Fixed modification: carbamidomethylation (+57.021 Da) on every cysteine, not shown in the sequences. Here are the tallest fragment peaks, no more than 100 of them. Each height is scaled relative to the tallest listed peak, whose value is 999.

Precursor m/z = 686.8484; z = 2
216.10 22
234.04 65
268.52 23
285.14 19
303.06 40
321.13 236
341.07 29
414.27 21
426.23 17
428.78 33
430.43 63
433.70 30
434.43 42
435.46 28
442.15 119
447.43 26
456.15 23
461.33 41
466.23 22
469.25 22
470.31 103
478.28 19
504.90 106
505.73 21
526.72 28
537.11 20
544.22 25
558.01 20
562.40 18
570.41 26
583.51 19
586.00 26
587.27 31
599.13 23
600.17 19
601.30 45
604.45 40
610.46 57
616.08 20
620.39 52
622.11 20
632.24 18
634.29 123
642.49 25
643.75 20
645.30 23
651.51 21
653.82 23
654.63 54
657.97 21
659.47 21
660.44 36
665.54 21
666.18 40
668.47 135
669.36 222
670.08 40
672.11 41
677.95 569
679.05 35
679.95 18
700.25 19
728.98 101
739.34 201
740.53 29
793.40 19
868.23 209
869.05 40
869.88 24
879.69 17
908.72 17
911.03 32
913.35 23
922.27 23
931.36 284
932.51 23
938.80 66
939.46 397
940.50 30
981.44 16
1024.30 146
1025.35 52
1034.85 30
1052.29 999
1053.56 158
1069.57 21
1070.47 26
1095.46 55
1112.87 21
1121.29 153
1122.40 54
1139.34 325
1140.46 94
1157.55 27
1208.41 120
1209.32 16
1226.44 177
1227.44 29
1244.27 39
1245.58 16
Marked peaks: 234.04 [y2], 321.13 [y3], 634.29 [y6], 931.36 [y9], 442.15 [b4], 739.34 [b7], 868.23 [b8], 939.46 [b9], 470.31 [b9^2], 1052.29 [b10], 1139.34 [b11], 1226.44 [b12], 216.10 [y2-H2O], 303.06 [y3-H2O], 913.35 [y9-H2O], 1069.57 [y10-H2O], 1070.47 [y10-NH3], 922.27 [b9-NH3], 1121.29 [b11-H2O], 1208.41 [b12-H2O], 414.27 [a4], 677.95 [precursor-H2O^2], 740.53 [b7 M+1], 869.05 [b8 M+1], 932.51 [y9 M+1], 940.50 [b9 M+1], 1140.46 [b11 M+1], 1227.44 [b12 M+1]
Hits:
1. GNNRPAEEAISSK	firm
Chemical formula: C55H93N19O22
Monoisotopic mass: 1371.6743 Da
Share of listed intensity explained: 62%
Bonds covered: 7 of 12
Protein match: FMN dependent NADH:quinone oxidoreductase (azoR, A0A2T5IQF3)
Protein positions: 8-20

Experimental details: The sample is from Trichococcus patagoniensis. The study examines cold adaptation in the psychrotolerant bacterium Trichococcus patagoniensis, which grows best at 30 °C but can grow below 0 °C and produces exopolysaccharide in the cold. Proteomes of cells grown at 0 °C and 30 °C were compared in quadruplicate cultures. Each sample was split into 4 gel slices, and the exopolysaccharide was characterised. The sample: strain: DSM 18806T; material: cells; treatment: growth at 0 °C; extract: French press lysate, in-gel tryptic digest; fraction: gel slice d. The digesting enzyme was trypsin. The mass spectrometer used was LTQ Orbitrap, with CID as the fragmentation method. Fragment m/z values are accurate only to about 0.5.